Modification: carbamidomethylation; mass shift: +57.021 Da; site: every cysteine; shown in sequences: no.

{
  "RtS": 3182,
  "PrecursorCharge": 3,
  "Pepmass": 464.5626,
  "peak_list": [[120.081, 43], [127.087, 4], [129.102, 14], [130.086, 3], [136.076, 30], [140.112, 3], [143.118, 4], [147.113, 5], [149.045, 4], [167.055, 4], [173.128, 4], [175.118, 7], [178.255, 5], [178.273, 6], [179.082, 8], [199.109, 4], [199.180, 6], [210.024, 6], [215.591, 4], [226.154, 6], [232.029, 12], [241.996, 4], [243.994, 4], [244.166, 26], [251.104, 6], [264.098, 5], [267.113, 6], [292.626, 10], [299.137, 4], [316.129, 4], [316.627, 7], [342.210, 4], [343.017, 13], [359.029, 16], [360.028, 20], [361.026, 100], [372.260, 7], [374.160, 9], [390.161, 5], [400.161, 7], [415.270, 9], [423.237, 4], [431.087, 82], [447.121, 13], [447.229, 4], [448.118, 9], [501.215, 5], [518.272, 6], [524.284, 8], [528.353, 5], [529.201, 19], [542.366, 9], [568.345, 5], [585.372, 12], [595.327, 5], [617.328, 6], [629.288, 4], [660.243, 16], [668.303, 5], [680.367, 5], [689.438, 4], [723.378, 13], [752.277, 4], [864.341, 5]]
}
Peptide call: FDHEMFGLK(carb)PK
Est. probability: 90%
Modifications: carbamylation on K9; Chemical formula: C64H94N16O17S; Monoisotopic mass: 1390.6704 Da; Precursor mass error: -3.1 ppm; Bond coverage: 8 of 10; Protein match: Flavin-containing monooxygenase 5 (Fmo5, P97872); Protein positions: 265-275; Species: Mus musculus; Precursor neutral mass: 1390.666 Da
Fragment annotation: 147.11: y1, 244.17: y2, 415.27: y3, 528.35: y4, 585.37: y5, 400.16: b3, 529.20: b4, 660.24: b5, 864.34: b7, 129.10: y1-H2O, 130.09: y1-NH3, 226.15: y2-H2O, 568.35: y5-NH3, 120.08: immonium F

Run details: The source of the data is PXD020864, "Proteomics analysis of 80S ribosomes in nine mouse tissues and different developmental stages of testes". Sampled organism(s): Mus musculus. Conditions of this sample: material: liver; time: adult; extract: 80S ribosome (monosome) proteins. The digesting enzyme was trypsin. Spectra were acquired by HCD fragmentation; the instrument was Orbitrap Fusion Lumos.